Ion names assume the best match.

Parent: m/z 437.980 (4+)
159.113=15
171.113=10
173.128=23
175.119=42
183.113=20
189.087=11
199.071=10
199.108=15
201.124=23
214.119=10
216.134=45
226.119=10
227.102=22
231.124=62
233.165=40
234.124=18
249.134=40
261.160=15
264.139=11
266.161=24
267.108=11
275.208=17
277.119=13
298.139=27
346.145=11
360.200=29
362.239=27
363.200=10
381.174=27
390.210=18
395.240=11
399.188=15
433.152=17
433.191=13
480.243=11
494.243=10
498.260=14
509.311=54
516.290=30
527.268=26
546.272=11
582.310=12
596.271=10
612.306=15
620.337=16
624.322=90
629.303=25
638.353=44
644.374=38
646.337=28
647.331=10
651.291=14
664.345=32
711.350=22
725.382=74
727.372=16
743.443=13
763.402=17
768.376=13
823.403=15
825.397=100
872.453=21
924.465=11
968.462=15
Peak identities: 725.382 y6; 509.311 y4; 638.353 y5; 249.134 b2-NH3; 664.345 b6; 646.337 b6-H2O; 362.239 y3; 298.139 PEA internal; 266.161 b2; 872.453 y7; 763.402 b7; 275.208 y2; 620.337 y5-H2O; 399.188 PEAT internal; 498.260 PEATV internal; 546.272 b5-NH3; 363.200 y6²⁺
Potential peptides:
  KHPEATVNFSEFSKK (confidence 0.99)
Modifications: none
Explained intensity: 31%
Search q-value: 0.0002
Observed mass: 1747.891 Da
Order not shown by the fragments: K1-H2, P3-T6
Likely interfering peptide: LFEVGGSPHNTR/3 at m/z 438.56, with 175.119 y1; 261.160 b2; 390.210 y3; 527.268 y4; 624.322 y5; 711.350 y6; 768.376 y7; 825.397 y8; 924.465 b9

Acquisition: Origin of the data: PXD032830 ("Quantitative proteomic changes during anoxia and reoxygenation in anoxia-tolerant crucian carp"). The sample: organism: Carassius carassius. For digestion, trypsin was used. The instrument in this experiment was Q Exactive.